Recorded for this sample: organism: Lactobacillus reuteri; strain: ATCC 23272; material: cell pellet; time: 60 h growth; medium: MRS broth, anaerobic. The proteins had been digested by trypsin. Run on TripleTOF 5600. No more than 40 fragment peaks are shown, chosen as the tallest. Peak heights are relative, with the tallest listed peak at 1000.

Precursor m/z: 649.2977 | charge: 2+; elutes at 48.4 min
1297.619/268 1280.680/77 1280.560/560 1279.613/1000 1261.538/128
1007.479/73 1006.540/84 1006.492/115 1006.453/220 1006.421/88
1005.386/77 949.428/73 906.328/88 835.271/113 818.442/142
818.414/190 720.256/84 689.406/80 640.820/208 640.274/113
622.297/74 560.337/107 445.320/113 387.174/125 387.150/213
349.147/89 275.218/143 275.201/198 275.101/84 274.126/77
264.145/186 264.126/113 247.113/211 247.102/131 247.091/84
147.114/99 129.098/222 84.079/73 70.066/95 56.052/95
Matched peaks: 147.114 y1, 275.201 y2, 445.320 y4, 560.337 y5, 689.406 y6, 818.414 y7, 949.428 y8, 1006.492 y9, 349.147 b3, 274.126 b2-H2O, 275.101 b2-NH3, 720.256 b6-H2O, 835.271 b7-H2O, 906.328 b8-H2O, 1005.386 b9-H2O, 1006.421 b9-NH3, 264.126 a2, 640.274 p-H2O^2+, 640.820 p-NH3^2+, 1297.619 p, 84.079 imm(K-NH3)
Shortlist: {"QYGMEEDAVKK": "very strong"}
Modified residues: none
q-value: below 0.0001
Source protein: Trigger factor (tig, A5VJ93)
Position in protein: 391-401
Taxon: Limosilactobacillus reuteri
Measured neutral mass: 1296.581 Da